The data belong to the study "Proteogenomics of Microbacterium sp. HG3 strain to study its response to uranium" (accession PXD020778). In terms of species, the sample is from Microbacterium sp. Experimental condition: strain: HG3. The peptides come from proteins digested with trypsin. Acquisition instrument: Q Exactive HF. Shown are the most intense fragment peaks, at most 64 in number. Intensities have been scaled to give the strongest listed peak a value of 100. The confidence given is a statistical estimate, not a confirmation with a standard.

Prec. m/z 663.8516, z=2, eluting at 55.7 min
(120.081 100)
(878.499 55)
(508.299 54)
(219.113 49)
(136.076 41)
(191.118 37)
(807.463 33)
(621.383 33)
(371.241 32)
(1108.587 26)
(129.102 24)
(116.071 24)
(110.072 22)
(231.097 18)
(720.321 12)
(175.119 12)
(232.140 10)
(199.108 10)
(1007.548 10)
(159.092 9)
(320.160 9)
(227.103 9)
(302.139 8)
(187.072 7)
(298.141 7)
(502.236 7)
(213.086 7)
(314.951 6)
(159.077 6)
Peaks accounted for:
110.072: imm. H
116.071: y1
120.081: imm. F
159.092: imm. W
191.118: a2
213.086: internal TE-H2O
219.113: b2
231.097: internal TE
320.160: b3
371.241: y3
508.299: y4
621.383: y5
807.463: y6
878.499: y7
1007.548: y8
1108.587: y9
Sequences that fit:
#1 FATEAWLHRVP	99%
Molecular formula: C63H91N17O15
Mass error: +0.4 ppm
Measured neutral mass: 1325.689 Da
Order not fixed by the main ion series: F1-A2, R9-V10